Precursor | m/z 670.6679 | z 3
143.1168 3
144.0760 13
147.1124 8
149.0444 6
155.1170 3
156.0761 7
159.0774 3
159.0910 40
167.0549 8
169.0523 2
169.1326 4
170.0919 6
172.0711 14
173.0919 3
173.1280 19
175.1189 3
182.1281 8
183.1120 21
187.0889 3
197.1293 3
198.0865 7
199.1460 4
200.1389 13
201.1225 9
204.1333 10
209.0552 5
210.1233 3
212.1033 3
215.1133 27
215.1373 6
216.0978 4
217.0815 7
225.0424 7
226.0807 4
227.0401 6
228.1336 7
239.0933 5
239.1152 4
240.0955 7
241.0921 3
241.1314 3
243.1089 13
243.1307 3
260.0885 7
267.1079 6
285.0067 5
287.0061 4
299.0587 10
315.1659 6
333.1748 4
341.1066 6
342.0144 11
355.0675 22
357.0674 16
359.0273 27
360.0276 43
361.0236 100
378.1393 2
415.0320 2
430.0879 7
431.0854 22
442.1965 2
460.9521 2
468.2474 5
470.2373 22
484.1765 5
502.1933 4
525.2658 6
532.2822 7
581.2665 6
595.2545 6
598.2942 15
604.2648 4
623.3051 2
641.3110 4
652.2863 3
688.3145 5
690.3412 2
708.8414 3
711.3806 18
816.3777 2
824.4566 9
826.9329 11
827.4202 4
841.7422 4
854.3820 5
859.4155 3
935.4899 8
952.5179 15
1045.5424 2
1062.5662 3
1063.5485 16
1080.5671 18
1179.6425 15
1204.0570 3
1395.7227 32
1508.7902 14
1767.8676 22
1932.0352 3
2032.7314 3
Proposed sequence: [Carbamidomethyl]-NADGSISEVQQLIQHEGK (fairly confident, 85%)
Formula: C83H136N26O32
Matched intensity: 38%
Bonds covered: 15 of 17
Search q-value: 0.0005
From protein: 6-phosphogluconolactonase (SAMN05444388_105195, A0A1M5P155)
Protein positions: 138-155
Organism: Flavobacterium johnsoniae
Precursor neutral mass: 2008.982 Da
Peak annotations:
ion	m/z
a1	144.0760
y1	147.1124
b1	172.0711
y2	204.1333
a2	215.1133
b2-NH3	226.0807
b2	243.1089
internal-DGS	260.0885
y3-H2O	315.1659
y3	333.1748
b3-NH3	341.1066
y8-NH3^2	468.2474
y4	470.2373
b5-H2O	484.1765
b5	502.1933
y9-NH3^2	532.2822
y5-NH3	581.2665
y5	598.2942
y6	711.3806
y7	824.4566
y15^2	826.9329
y8-NH3	935.4899
y8	952.5179
y9-H2O	1062.5662
y9-NH3	1063.5485
y9	1080.5671
y10	1179.6425
y12	1395.7227
y13	1508.7902
y16	1767.8676

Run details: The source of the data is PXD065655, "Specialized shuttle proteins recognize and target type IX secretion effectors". Organism of origin: Flavobacterium johnsoniae. Experimental condition: strain: CJ1827 (streptomycin-resistant derivative of ATCC 17061); material: cell lysate; medium: Casitone Yeast Extract (CYE); extract: anti-GFP co-immunoprecipitation after DSSO cross-linking. Proteins were cut into peptides with trypsin. Instrument: Q Exactive Plus. Processing: isotope clusters collapsed and converted to charge 1; other peaks left as measured.